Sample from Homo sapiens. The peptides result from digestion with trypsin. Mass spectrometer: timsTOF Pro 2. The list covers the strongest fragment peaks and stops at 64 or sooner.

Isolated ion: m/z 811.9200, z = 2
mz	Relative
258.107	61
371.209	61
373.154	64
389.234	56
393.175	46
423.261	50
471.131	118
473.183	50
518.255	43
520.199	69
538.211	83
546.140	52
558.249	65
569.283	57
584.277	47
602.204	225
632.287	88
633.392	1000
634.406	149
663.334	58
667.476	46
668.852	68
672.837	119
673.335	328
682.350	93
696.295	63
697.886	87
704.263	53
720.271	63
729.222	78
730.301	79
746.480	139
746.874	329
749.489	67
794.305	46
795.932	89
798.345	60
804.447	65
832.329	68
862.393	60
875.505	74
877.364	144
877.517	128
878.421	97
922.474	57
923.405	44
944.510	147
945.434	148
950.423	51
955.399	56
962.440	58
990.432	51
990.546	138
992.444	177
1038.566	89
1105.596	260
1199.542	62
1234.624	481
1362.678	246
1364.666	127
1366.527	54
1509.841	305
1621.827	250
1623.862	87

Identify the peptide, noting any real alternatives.
LFQEDDEIPLYLK (confidence 99%)

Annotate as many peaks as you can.
258.11 int(QE)
371.21 b3-H2O
423.26 y3
518.26 b4
633.39 y5
672.84 y11-H2O++
673.34 y11-NH3++
730.30 b6-H2O
746.48 y6
746.87 y12-NH3++
877.36 b7
962.44 a8
990.43 b8
990.55 y8
1105.60 y9
1234.62 y10
1362.68 y11

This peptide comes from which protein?
Cytochrome c oxidase subunit 7A2, mitochondrial (COX7A2, P14406), residues 34 to 46.

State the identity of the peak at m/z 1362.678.
The peak at m/z 1362.678 belongs to y11, i.e. the last 11 residues (QEDDEIPLYLK), charge 1+.